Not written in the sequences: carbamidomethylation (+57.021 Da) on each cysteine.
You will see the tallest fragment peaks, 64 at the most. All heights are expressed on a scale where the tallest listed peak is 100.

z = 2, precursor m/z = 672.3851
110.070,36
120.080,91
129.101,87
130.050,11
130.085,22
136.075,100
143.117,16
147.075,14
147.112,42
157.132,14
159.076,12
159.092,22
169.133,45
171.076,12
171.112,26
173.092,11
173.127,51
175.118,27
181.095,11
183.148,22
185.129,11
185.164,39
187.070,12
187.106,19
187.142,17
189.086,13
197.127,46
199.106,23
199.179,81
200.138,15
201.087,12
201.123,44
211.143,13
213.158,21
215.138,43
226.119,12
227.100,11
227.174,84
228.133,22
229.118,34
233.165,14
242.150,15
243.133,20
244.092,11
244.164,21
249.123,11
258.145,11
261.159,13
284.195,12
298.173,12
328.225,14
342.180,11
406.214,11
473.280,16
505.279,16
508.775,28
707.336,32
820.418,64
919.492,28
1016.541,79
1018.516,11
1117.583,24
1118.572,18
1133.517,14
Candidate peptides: {"ILTPVLSDVQMK": "99%"}
Modified residues: none
Error: +2.0 ppm
Backbone bonds with an ion: 8 of 11
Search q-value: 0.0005
Precursor neutral mass: 1342.756 Da
Cleavage: one end was not made by the enzyme
Stretches of unproven order: S7-D8, Q10-M11
Peak assignments:
110.070,36 none
120.080,91 none
129.101,87 y1-H2O
130.050,11 none
130.085,22 y1-NH3
136.075,100 none
143.117,16 none
147.075,14 none
147.112,42 y1
157.132,14 none
159.076,12 none
159.092,22 none
169.133,45 none
171.076,12 none
171.112,26 none
173.092,11 none
173.127,51 none
175.118,27 none
181.095,11 none
183.148,22 none
185.129,11 none
185.164,39 none
187.070,12 none
187.106,19 none
187.142,17 none
189.086,13 none
197.127,46 none
199.106,23 none
199.179,81 a2
200.138,15 none
201.087,12 none
201.123,44 none
211.143,13 none
213.158,21 none
215.138,43 none
226.119,12 none
227.100,11 none
227.174,84 b2
228.133,22 none
229.118,34 none
233.165,14 none
242.150,15 none
243.133,20 none
244.092,11 none
244.164,21 none
249.123,11 none
258.145,11 none
261.159,13 none
284.195,12 none
298.173,12 TPV internal
328.225,14 b3
342.180,11 none
406.214,11 y3
473.280,16 none
505.279,16 y4
508.775,28 y9 2+
707.336,32 y6
820.418,64 y7
919.492,28 y8
1016.541,79 y9
1018.516,11 none
1117.583,24 y10
1118.572,18 none
1133.517,14 none

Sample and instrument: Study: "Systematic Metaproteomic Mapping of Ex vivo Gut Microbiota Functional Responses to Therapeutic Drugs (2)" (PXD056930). enzyme=trypsin. The measurements used Orbitrap Exploris 480 as the mass spectrometer and HCD for fragmentation.